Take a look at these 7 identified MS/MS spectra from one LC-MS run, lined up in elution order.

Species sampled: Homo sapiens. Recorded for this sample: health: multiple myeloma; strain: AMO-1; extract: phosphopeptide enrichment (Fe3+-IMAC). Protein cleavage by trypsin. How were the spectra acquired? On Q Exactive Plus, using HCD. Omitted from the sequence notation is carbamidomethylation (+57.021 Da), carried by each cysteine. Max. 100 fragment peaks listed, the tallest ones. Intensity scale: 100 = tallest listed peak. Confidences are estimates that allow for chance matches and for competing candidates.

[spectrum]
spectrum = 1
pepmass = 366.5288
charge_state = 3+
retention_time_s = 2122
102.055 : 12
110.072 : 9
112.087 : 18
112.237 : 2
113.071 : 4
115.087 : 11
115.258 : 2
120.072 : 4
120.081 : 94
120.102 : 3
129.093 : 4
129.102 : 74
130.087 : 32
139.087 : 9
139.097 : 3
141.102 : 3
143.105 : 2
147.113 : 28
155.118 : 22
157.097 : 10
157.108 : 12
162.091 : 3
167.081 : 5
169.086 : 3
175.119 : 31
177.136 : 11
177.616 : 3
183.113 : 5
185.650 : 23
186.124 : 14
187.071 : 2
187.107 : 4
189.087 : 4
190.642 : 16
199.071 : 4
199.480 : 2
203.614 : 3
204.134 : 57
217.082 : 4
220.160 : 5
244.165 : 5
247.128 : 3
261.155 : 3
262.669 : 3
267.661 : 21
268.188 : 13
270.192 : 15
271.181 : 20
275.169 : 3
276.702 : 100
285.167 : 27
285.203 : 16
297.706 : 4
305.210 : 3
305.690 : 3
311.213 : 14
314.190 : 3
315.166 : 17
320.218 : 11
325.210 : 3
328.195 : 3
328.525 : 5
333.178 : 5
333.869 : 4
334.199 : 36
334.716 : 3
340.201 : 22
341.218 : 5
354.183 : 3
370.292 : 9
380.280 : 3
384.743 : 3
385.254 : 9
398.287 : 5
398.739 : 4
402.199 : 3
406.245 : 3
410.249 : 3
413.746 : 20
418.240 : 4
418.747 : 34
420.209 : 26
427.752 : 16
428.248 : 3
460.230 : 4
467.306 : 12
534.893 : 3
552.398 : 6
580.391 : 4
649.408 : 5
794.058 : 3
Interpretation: RKLS[+79.9663]LSEGK
Estimated confidence: almost certain
Modifications: phosphorylation on S4
Bonds covered: 6 of 8
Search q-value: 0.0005
Marked peaks: E immonium 102.06 | R-NH3 immonium 112.09 | y1-H2O 129.10 | y1-NH3 130.09 | b2(2+) 143.11 | y1 147.11 | y2-H2O 186.12 | y2-NH3 187.11 | b3-H2O(2+) 190.64 | y2 204.13 | b2 285.20 | y3-H2O 315.17 | y3 333.18 | parent-H3PO4(3+) 333.87 | a3 370.29 | b3-H2O 380.28 | b3 398.29 | b7-H3PO4(2+) 398.74 | y4-H2O 402.20 | y4 420.21 | b4-H3PO4 467.31 | b5-H3PO4 580.39

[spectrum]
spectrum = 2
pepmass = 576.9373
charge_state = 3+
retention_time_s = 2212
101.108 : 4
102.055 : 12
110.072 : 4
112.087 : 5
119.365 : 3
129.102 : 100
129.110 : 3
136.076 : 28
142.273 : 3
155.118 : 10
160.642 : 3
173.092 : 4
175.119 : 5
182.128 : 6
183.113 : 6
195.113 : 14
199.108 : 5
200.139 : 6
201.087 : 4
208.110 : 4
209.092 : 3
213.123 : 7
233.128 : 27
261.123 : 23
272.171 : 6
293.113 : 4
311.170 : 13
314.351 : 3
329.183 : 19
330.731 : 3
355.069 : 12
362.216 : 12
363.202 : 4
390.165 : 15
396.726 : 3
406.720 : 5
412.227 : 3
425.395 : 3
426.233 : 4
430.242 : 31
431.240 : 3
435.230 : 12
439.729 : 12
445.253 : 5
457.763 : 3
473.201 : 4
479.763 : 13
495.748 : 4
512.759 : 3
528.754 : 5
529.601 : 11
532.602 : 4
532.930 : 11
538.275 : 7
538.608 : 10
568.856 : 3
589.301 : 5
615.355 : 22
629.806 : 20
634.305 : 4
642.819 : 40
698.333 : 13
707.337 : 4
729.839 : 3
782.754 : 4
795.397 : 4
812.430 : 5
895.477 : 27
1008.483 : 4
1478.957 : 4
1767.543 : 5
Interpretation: KAEPYETS[+79.9663]QGKGTPR
Estimated confidence: almost certain
Modifications: phosphorylation on S8
Bonds covered: 8 of 14
Marked peaks: a1 101.11 | E immonium 102.06 | R-NH3 immonium 112.09 | Y immonium 136.08 | y1 175.12 | b2-H2O 182.13 | b2-NH3 183.11 | b2 200.14 | y2 272.17 | b3-H2O 311.17 | b3 329.18 | y7-H2O(2+) 363.20 | EPY internal 390.17 | y8-H3PO4(2+) 406.72 | y4-H2O 412.23 | b4 426.23 | y4 430.24 | b5 589.30 | y6 615.36 | b12-H3PO4(2+) 629.81 | y8-H3PO4 812.43

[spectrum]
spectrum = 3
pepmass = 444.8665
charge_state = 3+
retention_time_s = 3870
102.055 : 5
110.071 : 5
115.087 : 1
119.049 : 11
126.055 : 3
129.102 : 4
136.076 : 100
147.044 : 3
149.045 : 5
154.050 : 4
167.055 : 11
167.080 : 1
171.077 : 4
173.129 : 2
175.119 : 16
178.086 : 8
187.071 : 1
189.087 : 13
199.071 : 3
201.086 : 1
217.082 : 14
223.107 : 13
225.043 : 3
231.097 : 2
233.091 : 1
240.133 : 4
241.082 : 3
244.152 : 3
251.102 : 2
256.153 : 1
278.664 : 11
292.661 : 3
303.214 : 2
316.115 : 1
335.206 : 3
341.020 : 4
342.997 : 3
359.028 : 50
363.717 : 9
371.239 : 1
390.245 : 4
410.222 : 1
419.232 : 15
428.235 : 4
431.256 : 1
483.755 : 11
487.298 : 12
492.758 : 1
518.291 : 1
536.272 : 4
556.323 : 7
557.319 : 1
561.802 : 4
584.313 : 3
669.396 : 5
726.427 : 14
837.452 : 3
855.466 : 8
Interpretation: YSEEGLS[+79.9663]PSKR
Estimated confidence: almost certain
Modifications: phosphorylation on S7
Bonds covered: 5 of 10
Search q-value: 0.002
Marked peaks: E immonium 102.06 | Y immonium 136.08 | y1 175.12 | EG internal 187.07 | SE-CO internal 189.09 | SE-H2O internal 199.07 | SE internal 217.08 | a2 223.11 | b2-H2O 233.09 | y4(2+) 244.15 | b2 251.10 | y5-H3PO4(2+) 278.66 | y2 303.21 | EEG internal 316.12 | y6-H3PO4(2+) 335.21 | y7-H3PO4(2+) 363.72 | y3 390.25 | y8-H3PO4(2+) 428.24 | y4 487.30 | y9-H3PO4(2+) 492.76 | y10-H3PO4(2+) 536.27 | y5-H3PO4 556.32 | y7-H3PO4 726.43 | y8-H3PO4 855.47

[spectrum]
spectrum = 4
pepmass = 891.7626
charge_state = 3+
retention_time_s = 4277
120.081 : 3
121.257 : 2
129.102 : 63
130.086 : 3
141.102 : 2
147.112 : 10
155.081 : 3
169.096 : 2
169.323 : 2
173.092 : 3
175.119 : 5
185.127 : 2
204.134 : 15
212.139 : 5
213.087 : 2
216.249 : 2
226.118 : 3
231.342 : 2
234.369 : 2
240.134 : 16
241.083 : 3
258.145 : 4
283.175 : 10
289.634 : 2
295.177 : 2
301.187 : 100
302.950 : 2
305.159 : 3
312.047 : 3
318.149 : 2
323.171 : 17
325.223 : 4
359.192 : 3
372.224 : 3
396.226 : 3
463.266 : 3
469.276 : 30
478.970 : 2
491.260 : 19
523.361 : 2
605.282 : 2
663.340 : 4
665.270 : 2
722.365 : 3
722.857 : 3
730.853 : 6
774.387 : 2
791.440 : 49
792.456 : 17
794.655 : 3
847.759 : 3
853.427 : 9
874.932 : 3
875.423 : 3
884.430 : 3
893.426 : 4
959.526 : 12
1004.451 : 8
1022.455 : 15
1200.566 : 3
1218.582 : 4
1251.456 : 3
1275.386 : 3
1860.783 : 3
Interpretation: KETTSGTSTEPVKNSS[+79.9663]PAPPQPAPGK
Estimated confidence: highly likely
Runners-up: KETTSGTSTEPVKNS[+79.9663]SPAPPQPAPGK (less likely)
The site of the modification is ambiguous.
Modifications: phosphorylation on S16
Bonds covered: 13 of 25
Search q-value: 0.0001
Marked peaks (best match): y1-H2O 129.10 | y1-NH3 130.09 | PA-CO internal 141.10 | y1 147.11 | PG internal 155.08 | PA internal 169.10 | y2 204.13 | PQ internal 226.12 | b2-H2O 240.13 | b2 258.15 | y3-H2O 283.18 | y3 301.19 | PPQ internal 323.17 | PVK internal 325.22 | b3 359.19 | y4 372.22 | y8(2+) 396.23 | y5 469.28 | PAPPQ internal 491.26 | b15(2+) 774.39 | y8 791.44 | b9 893.43 | y10 959.53 | b10-H2O 1004.45 | b10 1022.46 | b12-H2O 1200.57 | b12 1218.58

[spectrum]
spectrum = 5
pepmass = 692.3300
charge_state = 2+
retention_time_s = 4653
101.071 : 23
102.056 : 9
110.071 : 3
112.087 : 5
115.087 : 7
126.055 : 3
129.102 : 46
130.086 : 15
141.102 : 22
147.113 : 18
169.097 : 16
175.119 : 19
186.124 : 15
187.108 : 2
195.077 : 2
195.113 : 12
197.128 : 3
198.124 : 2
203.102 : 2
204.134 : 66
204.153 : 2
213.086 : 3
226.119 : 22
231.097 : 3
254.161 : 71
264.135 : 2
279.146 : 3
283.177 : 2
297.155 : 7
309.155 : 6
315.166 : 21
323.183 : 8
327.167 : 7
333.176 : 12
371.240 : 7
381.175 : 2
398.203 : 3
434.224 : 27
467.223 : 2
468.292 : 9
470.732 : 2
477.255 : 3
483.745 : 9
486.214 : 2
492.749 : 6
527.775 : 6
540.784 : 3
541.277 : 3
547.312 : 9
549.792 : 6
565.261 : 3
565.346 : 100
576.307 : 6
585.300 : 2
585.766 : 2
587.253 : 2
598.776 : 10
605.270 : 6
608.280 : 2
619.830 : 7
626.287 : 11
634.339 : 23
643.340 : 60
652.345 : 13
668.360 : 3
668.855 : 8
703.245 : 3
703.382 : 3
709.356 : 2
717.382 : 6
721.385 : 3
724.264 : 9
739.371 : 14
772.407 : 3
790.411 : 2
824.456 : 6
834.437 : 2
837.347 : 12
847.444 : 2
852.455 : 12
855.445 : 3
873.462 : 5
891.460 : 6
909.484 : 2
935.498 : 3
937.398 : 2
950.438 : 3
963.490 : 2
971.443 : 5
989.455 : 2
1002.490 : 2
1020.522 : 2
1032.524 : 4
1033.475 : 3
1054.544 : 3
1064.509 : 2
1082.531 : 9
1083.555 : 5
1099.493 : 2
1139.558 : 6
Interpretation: RPS[+79.9663]SSEIITEGK
Estimated confidence: highly likely
Runners-up: RPSS[+79.9663]SEIITEGK (less likely); RPSSS[+79.9663]EIITEGK (less likely)
The site of the modification is ambiguous.
Modifications: phosphorylation on S3
Bonds covered: 8 of 11
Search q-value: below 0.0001
Marked peaks (best match): E immonium 102.06 | R-NH3 immonium 112.09 | y1-H2O 129.10 | y1-NH3 130.09 | y1 147.11 | y2-H2O 186.12 | y2-NH3 187.11 | TE-CO internal 203.10 | y2 204.13 | TE-H2O internal 213.09 | TE internal 231.10 | b2 254.16 | y3-H2O 315.17 | b3-H3PO4 323.18 | y3 333.18 | y4 434.22 | b9-H3PO4(2+) 477.26 | y5 547.31 | y11-H2O(2+) 605.27 | b6-H3PO4 626.29 | parent-H3PO4(2+) 643.34 | b6 724.26 | b7-H3PO4 739.37 | y7-NH3 772.41 | b7 837.35 | b8-H3PO4 852.46 | b8 950.44 | y9 963.49 | y10-H3PO4 1032.52 | b9-H2O 1033.48 | b10-H3PO4 1082.53 | b11-H3PO4 1139.56

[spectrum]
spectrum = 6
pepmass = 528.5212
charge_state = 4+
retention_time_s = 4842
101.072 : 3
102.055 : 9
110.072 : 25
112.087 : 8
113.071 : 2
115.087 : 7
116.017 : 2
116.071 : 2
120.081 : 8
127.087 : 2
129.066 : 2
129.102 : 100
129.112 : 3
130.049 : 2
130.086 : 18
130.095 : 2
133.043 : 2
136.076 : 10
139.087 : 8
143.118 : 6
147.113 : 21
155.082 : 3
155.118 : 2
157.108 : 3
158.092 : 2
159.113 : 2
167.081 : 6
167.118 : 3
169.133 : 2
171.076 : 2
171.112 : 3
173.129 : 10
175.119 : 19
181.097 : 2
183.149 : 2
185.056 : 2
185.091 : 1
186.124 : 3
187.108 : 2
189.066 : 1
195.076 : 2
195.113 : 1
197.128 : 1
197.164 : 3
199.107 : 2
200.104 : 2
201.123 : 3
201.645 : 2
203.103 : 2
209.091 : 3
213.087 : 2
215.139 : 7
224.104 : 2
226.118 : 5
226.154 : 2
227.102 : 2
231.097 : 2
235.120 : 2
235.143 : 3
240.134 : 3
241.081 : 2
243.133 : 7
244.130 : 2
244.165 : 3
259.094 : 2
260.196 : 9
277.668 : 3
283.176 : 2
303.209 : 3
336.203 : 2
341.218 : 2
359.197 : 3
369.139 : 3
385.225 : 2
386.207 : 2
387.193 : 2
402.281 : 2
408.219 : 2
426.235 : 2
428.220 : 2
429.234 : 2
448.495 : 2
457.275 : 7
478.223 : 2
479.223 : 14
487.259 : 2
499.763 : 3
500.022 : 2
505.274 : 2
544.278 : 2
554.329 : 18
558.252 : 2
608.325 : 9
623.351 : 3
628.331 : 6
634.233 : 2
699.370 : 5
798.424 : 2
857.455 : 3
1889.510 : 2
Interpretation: KLEEGAAVKETPHS[+79.9663]PPGGVK
Estimated confidence: highly likely
Modifications: phosphorylation on S14
Bonds covered: 7 of 19
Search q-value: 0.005
Marked peaks: E immonium 102.06 | H immonium 110.07 | y1-H2O 129.10 | y1-NH3 130.09 | y1 147.11 | GAA internal 200.10 | y6(2+) 277.67 | b11(3+) 386.21 | y9-H3PO4(2+) 429.23 | y5 457.28 | y9(2+) 478.22 | y11-H3PO4(2+) 544.28 | y6 554.33 | y12-H3PO4(2+) 608.33 | y7-H3PO4 623.35 | b6 628.33 | b7 699.37 | b8 798.42 | y9-H3PO4 857.46

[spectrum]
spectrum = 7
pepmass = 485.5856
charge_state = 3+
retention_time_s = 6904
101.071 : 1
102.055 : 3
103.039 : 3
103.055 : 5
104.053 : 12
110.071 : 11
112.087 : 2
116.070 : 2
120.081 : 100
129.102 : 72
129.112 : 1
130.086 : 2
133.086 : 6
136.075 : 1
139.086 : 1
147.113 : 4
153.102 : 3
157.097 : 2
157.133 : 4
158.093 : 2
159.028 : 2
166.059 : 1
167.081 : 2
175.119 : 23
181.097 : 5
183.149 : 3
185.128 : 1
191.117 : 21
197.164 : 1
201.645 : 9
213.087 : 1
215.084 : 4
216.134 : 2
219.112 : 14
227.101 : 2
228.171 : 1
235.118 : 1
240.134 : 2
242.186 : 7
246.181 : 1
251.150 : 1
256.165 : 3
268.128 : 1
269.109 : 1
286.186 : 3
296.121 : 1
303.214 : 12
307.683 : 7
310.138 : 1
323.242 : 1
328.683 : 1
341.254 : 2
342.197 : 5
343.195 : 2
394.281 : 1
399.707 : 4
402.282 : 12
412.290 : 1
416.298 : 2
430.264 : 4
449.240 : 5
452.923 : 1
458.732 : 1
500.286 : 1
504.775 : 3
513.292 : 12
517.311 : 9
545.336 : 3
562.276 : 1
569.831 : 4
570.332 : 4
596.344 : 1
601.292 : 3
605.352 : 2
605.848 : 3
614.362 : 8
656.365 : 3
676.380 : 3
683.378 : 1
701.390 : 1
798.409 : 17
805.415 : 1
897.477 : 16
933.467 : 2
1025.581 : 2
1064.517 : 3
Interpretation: FALKVDS[+79.9663]PDVKR
Estimated confidence: almost certain
Modifications: phosphorylation on S7
Bonds covered: 7 of 11
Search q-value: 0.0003
Marked peaks: R-NH3 immonium 112.09 | F immonium 120.08 | R immonium 129.11 | AL-CO internal 157.13 | y1-NH3 158.09 | y1 175.12 | AL internal 185.13 | a2 191.12 | y3(2+) 201.65 | PD internal 213.09 | b2 219.11 | KV internal 228.17 | LK internal 242.19 | y2-NH3 286.19 | y2 303.21 | y5(2+) 307.68 | LKV internal 341.25 | y6-H3PO4(2+) 342.20 | KVD internal 343.20 | y7-H3PO4(2+) 399.71 | y3 402.28 | ALKV internal 412.29 | y8-H3PO4(2+) 449.24 | parent-H3PO4(3+) 452.92 | y4-NH3 500.29 | y9-H3PO4(2+) 513.29 | y4 517.31 | y9(2+) 562.28 | y10-H3PO4(2+) 569.83 | y10-H3PO4(2+) isotope 570.33 | y11-H3PO4(2+) 605.35 | y5 614.36 | y6-H3PO4 683.38 | y7-H3PO4 798.41 | y8-H3PO4 897.48 | y9-H3PO4 1025.58